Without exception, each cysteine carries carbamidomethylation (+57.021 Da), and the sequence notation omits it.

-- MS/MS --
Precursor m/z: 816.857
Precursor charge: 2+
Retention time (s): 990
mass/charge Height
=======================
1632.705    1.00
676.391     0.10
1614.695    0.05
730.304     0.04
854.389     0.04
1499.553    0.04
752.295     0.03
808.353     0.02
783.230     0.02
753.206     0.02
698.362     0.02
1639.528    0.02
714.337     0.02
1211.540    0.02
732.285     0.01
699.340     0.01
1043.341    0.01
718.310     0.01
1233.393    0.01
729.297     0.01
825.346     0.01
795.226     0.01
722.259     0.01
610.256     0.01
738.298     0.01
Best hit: ENYDEKFTENESK
Match probability: 60%
Measured neutral mass: 1631.699 Da
Peak assignments: 854.39 = y7; 808.35 = p-17^2; 1632.71 = p

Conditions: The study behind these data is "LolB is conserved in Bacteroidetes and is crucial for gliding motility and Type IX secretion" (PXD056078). The sample was sourced from Flavobacterium johnsoniae. The digestion used trypsin. The instrument used was timsTOF Pro.